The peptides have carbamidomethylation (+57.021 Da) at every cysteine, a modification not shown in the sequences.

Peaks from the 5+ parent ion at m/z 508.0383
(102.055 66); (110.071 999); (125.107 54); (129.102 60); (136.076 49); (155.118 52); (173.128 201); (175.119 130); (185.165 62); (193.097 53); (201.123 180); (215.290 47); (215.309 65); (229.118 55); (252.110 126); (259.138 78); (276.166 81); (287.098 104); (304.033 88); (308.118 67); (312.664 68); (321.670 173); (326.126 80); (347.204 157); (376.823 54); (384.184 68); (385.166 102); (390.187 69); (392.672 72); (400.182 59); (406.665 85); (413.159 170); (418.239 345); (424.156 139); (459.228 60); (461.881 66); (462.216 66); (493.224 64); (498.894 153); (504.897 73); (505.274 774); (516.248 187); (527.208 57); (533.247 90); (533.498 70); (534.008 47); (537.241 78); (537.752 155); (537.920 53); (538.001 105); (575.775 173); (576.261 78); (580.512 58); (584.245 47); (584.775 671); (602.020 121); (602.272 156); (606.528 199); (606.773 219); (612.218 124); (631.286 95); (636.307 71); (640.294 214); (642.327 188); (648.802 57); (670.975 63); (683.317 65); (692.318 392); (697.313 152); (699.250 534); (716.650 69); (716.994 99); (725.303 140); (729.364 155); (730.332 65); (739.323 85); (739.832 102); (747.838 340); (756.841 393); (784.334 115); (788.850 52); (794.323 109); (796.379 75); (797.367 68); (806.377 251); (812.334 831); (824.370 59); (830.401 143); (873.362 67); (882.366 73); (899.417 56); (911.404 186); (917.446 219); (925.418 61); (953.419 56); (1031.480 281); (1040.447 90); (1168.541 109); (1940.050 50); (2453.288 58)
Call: LSGMHGGGDIVESQHNSTSHSAATR (99%)
Molecular formula: C101H162N36O39S
Share of listed intensity explained: 66%
Bond coverage: 20 of 24
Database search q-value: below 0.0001
Organism: Helicobacter cinaedi
Marked peaks:
| m/z | ion |
|---|---|
| 102.055 | imm E |
| 110.071 | imm H |
| 173.128 | a2+ |
| 175.119 | y1+ |
| 201.123 | b2+ |
| 229.118 | int DI |
| 252.110 | int HN |
| 259.138 | y2-NH3+ |
| 276.166 | y2+ |
| 287.098 | int GGGD |
| 312.664 | y6-H2O++ |
| 321.670 | y6++ |
| 326.126 | int GMH |
| 347.204 | y3+ |
| 390.187 | y11+++ |
| 406.665 | b9++ |
| 413.159 | int SGMH |
| 418.239 | y4+ |
| 459.228 | y9++ |
| 461.881 | y13+++ |
| 462.216 | y13+++ iso1 |
| 504.897 | y14+++ |
| 505.274 | y5+ |
| 516.248 | y10++ |
| 537.920 | y15+++ |
| 575.775 | y11-H2O++ |
| 576.261 | y11-NH3++ |
| 584.775 | y11++ |
| 640.294 | b7+ |
| 642.327 | y6+ |
| 648.802 | y12++ |
| 670.975 | y20+++ |
| 683.317 | y13-H2O++ |
| 692.318 | y13++ |
| 697.313 | b8+ |
| 729.364 | y7+ |
| 747.838 | y14-H2O++ |
| 756.841 | y14++ |
| 784.334 | a9+ |
| 794.323 | b9-H2O+ |
| 797.367 | y15-H2O++ |
| 806.377 | y15++ |
| 812.334 | b9+ |
| 830.401 | y8+ |
| 899.417 | y9-H2O+ |
| 917.446 | y9+ |
| 925.418 | b10+ |
| 1031.480 | y10+ |
| 1168.541 | y11+ |

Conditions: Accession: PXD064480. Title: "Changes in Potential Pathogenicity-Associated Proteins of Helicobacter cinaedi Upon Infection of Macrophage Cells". Origin (species): Helicobacter cinaedi CCUG 18818 = ATCC BAA-847. Sample conditions: strain: ATCC BAA-847. Digest: trypsin. The instrument was Q Exactive HF.